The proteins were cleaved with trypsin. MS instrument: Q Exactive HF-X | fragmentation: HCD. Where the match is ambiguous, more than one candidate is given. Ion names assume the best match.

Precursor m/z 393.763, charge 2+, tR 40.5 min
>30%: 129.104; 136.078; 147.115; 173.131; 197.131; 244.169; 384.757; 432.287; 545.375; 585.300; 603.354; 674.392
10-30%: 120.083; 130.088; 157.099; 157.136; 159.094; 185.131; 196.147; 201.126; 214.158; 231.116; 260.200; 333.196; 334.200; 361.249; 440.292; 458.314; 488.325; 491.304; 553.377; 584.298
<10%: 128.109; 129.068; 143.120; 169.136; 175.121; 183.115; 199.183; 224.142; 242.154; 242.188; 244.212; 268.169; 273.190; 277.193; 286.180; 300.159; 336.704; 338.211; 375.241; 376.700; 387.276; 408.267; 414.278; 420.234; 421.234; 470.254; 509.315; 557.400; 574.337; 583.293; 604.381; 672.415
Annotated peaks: y1+ (147.12), y2+ (260.20), y3+ (361.25), y4+ (432.29), y5+ (545.38), y5++ (273.19), b2+ (242.15), y1-H2O+ (129.10), y1-NH3+ (130.09), y2-H2O+ (242.19), y4-H2O+ (414.28), b2-H2O+ (224.14), b3-NH3+ (338.21), b4-H2O+ (408.27), b5-H2O+ (509.32), a2+ (214.16), precursor-H2O++ (384.76), int(LAT-H2O) (268.17), int(LAT) (286.18)
Rank 1: QILATLK, probability 99%
Modified residues: none; Calculated mass: 785.5011 Da; Matched intensity: 33%; Cleavages seen: 5 of 6; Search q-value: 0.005; Source protein: Threonine synthase (C122C_0619, A0ABM9V187); Taxon: Leuconostoc gasicomitatum; Measured neutral mass: 785.511 Da; Order not shown by the fragments: Q1-I2